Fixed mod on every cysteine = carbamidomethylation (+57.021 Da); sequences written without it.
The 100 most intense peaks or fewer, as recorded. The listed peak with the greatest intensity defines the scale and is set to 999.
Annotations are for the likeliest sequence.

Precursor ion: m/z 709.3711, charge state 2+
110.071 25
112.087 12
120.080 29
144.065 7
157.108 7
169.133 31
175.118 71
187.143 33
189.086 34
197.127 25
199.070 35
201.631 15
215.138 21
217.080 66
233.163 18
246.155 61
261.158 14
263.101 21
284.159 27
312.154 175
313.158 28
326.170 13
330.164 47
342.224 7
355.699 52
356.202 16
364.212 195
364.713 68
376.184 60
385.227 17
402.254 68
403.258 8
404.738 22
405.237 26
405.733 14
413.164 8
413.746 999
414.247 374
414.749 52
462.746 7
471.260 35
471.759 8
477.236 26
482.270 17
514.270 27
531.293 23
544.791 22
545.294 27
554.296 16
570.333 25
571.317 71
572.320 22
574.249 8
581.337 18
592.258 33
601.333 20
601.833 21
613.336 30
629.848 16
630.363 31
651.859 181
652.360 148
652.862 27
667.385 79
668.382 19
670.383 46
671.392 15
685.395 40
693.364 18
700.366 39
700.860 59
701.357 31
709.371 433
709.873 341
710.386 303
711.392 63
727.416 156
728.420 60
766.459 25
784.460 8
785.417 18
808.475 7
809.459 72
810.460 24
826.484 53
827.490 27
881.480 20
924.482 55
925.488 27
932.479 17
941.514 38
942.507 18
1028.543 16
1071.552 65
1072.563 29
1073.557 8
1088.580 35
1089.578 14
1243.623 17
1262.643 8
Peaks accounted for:
402.254: y3
531.293: y4
630.363: y5
727.416: y6
364.212: y6++
826.484: y7
413.746: y7++
941.514: y8
471.260: y8++
1088.580: y9
544.791: y9++
601.333: y10++
651.859: y11++
217.080: b2
330.164: b3
477.236: b4
592.258: b5
385.227: y3-NH3
514.270: y4-NH3
613.336: y5-NH3
355.699: y6-NH3++
808.475: y7-H2O
809.459: y7-NH3
404.738: y7-H2O++
405.237: y7-NH3++
924.482: y8-NH3
462.746: y8-NH3++
1071.552: y9-NH3
199.070: b2-H2O
312.154: b3-H2O
574.249: b5-H2O
189.086: a2
700.366: p-H2O++
700.860: p-NH3++
709.371: p++
112.087: immonium R-NH3
120.080: immonium F
313.158: b3-H2O isotope
356.202: y6-NH3++ isotope
364.713: y6++ isotope
403.258: y3 isotope
414.247: y7++ isotope
414.749: y7++ 2nd isotope
471.759: y8++ isotope
545.294: y9++ isotope
601.833: y10++ isotope
652.360: y11++ isotope
652.862: y11++ 2nd isotope
701.357: p-NH3++ isotope
709.873: p++ isotope
728.420: y6 isotope
810.460: y7-NH3 isotope
827.490: y7 isotope
925.488: y8-NH3 isotope
1072.563: y9-NH3 isotope
1089.578: y9 isotope
What it could be: {"DTIFDVPVERVQ": "90%"}
Molecular formula: C63H100N16O21 | Explained intensity: 76% | Bonds covered: 9 of 11 | From protein: Gamma-butyrobetaine dioxygenase (BBOX1, O75936) | Protein's organism: Homo sapiens | Precursor neutral mass: 1416.728 Da | Residues the ladder does not order: R10-Q12

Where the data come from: The material is from Homo sapiens. Precursor fragmentation: HCD.